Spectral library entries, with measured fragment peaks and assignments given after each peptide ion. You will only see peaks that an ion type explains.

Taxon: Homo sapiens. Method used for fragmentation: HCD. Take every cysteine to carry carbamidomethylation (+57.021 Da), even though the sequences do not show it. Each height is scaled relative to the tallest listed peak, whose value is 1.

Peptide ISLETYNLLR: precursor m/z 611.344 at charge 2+
102.05 : 0.046 = Imm-E
136.08 : 0.069 = Imm-Y
158.09 : 0.032 = y1-NH3
173.13 : 0.801 = a2
175.12 : 0.370 = y1
183.11 : 0.125 = b2-H2O
201.12 : 0.549 = b2
213.09 : 0.048 = int. ET-H2O
215.14 : 0.239 = int. LE-CO
231.10 : 0.026 = int. ET
237.12 : 0.031 = int. TY-CO
243.13 : 0.198 = int. LE
265.12 : 0.027 = int. TY
271.18 : 0.051 = y2-NH3
278.11 : 0.057 = int. YN
288.20 : 0.135 = y2
296.20 : 0.274 = b3-H2O
314.21 : 0.028 = b3
344.18 : 0.039 = int. LET
379.16 : 0.053 = int. TYN
384.26 : 0.014 = y3-NH3
391.20 : 0.017 = int. YNL
401.29 : 0.097 = y3
415.25 : 0.014 = a4
431.21 : 0.017 = int. SLET
443.25 : 0.029 = b4
492.24 : 0.041 = int. TYNL
498.30 : 0.051 = y4-NH3
502.28 : 0.030 = y8-H2O 2+
515.33 : 0.188 = y4
661.37 : 0.031 = y5-NH3
678.39 : 0.374 = y5
761.42 : 0.016 = y6-H2O
762.42 : 0.030 = y6-NH3
779.44 : 1.000 = y6
890.47 : 0.184 = y7-H2O
908.48 : 0.813 = y7
1003.56 : 0.028 = y8-H2O
1004.54 : 0.029 = y8-NH3
1021.56 : 0.568 = y8
1090.59 : 0.101 = y9-H2O
1108.60 : 0.653 = y9
Probability: 99%

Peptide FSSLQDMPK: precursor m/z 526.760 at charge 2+
120.08 : 1.000 = Imm-F
129.10 : 0.193 = y1-H2O
130.09 : 0.082 = y1-NH3
147.11 : 0.169 = y1
173.13 : 0.117 = int. SL-CO
201.12 : 0.053 = int. SL
207.11 : 0.349 = a2
217.10 : 0.092 = b2-H2O
226.16 : 0.049 = y2-H2O
235.11 : 0.141 = b2
242.15 : 0.030 = int. LQ
244.09 : 0.084 = int. QD
244.17 : 0.324 = y2
304.13 : 0.085 = b3-H2O
357.18 : 0.038 = y6-H2O 2+
375.14 : 0.025 = int. QDM
375.21 : 0.109 = y3
444.21 : 0.078 = int. SLQD
490.23 : 0.096 = y4
600.28 : 0.032 = y5-H2O
601.27 : 0.056 = y5-NH3
618.29 : 0.135 = y5
731.38 : 0.101 = y6
818.41 : 0.373 = y7
Probability: 99%

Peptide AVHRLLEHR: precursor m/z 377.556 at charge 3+
102.06 : 0.038 = Imm-E
110.07 : 0.264 = Imm-H
112.09 : 0.078 = Imm-R-NH3
143.12 : 0.437 = a2
157.11 : 0.028 = y1-H2O
158.09 : 0.047 = y1-NH3
171.11 : 0.055 = b2
175.12 : 0.359 = y1
232.64 : 0.044 = b4 2+
294.17 : 0.056 = y2-H2O
312.18 : 0.244 = y2
320.85 : 0.311 = y7 3+
353.88 : 0.101 = y8 3+
412.25 : 0.131 = y6 2+
441.22 : 0.066 = y3
464.28 : 0.042 = b4
471.77 : 0.034 = y7-H2O 2+
472.27 : 0.130 = y7-NH3 2+
480.78 : 1.000 = y7 2+
530.31 : 0.152 = y8 2+
554.31 : 0.042 = y4
649.38 : 0.116 = y5-H2O
667.39 : 0.080 = y5
Probability: 99%